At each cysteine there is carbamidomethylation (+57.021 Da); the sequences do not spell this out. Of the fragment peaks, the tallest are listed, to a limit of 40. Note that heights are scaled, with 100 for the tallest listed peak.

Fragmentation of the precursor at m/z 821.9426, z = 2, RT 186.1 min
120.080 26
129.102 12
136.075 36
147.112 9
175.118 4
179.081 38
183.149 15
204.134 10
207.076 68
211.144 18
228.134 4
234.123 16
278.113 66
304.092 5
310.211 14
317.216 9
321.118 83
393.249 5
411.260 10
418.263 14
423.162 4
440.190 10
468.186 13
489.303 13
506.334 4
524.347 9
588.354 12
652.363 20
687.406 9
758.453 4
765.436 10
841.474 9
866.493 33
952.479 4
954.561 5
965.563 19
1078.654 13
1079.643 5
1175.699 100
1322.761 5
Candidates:
  [+43.0058]-YNFPLVTLYATLGK - 0.99
PTMs: carbamylation on the N-terminus
Elemental formula: C79H119N17O21
Calculated monoisotopic mass: 1641.8766 Da
From protein: Long-chain-fatty-acid--CoA ligase 4 (ACSL4, O60488)
Organism: Homo sapiens
Residues whose order the peaks leave open: T7-L8
Ion assignments:
Imm-F: 120.080
y1-H2O: 129.102
Imm-Y: 136.075
y1: 147.112
a1: 179.081
int. PL-CO: 183.149
y2: 204.134
b1: 207.076
int. PL: 211.144
b2-NH3: 304.092
int. PLV: 310.211
y3: 317.216
b2: 321.118
int. PLVT: 411.260
y4: 418.263
a3: 440.190
b3: 468.186
y5: 489.303
y11++: 588.354
y6: 652.363
int. PLVTLY: 687.406
y8: 866.493
y9: 965.563
y10: 1078.654
y11: 1175.699
y12: 1322.761

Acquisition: Sample origin: Homo sapiens. Sample conditions: run type: fraction series; strain: HEK293; material: cells; dose: 1 mg peptide; fraction: 04. The enzyme used for digestion was trypsin. Fragmentation was carried out by HCD.